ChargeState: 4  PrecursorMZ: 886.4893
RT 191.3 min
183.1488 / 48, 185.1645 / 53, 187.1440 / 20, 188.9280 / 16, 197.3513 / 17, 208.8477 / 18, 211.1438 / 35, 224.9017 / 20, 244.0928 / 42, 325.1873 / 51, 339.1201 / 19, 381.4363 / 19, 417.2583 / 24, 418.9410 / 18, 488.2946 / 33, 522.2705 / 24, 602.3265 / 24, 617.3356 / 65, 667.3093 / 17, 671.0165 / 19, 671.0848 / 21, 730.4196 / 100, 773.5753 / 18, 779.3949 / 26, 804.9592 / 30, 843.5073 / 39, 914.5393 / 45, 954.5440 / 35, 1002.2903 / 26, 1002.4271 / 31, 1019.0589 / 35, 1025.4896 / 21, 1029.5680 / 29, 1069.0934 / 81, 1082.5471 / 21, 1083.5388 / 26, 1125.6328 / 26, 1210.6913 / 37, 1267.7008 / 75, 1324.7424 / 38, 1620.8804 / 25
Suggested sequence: IVPLNEETIN(deam)GLLVELADRIPAAADAILEANRK
P(correct): 0.30
Alternative assignments: another sequence or form (prob. 0.70)
Neutral mass: 3541.928 Da
Assignments: {"730.4196": "y6", "1267.7008": "y24++", "617.3356": "y5", "185.1645": "a2", "325.1873": "internal-PLN", "183.1488": "internal-PL-CO", "914.5393": "y8", "244.0928": "internal-NE", "843.5073": "y7", "1019.0589": "y19++", "211.1438": "internal-PL", "954.5440": "y18++", "488.2946": "y4", "804.9592": "y15++", "1029.5680": "y9", "1620.8804": "b31++", "417.2583": "y3"}

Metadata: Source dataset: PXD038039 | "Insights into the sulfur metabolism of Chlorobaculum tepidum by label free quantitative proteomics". The origin of the sample is Chlorobaculum tepidum TLS. Experimental condition: material: whole cell lysate; time: 20 hours post incubation. Proteins were proteolysed with trypsin. How were the ions fragmented? By HCD.